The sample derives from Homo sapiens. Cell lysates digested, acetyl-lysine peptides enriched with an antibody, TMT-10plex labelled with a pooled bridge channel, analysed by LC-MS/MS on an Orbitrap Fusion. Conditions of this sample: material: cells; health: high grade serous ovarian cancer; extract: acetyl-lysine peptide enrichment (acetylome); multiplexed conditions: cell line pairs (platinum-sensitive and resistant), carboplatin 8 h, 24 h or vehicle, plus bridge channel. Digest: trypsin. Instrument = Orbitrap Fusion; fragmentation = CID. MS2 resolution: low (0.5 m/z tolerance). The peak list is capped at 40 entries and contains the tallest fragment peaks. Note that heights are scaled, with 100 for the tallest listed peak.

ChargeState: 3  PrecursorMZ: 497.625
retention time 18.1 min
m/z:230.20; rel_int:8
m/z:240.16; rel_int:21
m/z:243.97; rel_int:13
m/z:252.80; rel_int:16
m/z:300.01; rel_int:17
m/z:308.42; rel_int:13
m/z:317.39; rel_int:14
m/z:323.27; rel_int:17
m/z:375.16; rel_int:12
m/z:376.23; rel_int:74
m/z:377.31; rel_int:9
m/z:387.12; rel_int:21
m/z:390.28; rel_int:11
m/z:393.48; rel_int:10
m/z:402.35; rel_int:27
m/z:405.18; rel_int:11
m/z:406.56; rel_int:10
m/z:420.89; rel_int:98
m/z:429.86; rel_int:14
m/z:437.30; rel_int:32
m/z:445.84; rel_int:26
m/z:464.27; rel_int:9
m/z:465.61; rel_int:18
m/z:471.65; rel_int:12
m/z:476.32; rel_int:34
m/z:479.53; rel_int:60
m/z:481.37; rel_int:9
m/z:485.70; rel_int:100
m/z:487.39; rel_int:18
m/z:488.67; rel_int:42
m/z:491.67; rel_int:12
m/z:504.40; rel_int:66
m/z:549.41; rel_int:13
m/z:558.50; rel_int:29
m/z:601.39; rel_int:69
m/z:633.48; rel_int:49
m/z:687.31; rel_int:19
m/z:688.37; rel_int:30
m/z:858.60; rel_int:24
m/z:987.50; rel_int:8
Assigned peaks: y_1+ +K[TMT6plex] at 376.23 | y_2+ +Q at 504.40 | y_2++ at 252.80 | y_3+ +E at 633.48 | y_3++ at 317.39 | y_4++ +K[Acetyl] at 402.35 | y_5++ +S at 445.84 | b_4+ at 601.39 | b_5+ +S at 688.37 | b_6+ +K[Acetyl] at 858.60 | b_6++ at 429.86 | b_7+ +E at 987.50 | b_8++ +Q at 558.50 | y_2-NH3+ at 487.39 | y_4-H2O++ at 393.48 | b_6-H2O++ at 420.89 | b_8-H2O++ at 549.41 | y_1+ iso1 at 377.31
Suggested sequence: [TMT6plex]-NSGLSK[Acetyl]EQK[TMT6plex]
Est. probability: 0.99
Molecular formula: C58[13C]8H113N15[15N]2O21
Backbone bonds with an ion: 5 of 8
Precursor neutral mass: 1489.853 Da
Stretches of unproven order: N1-L4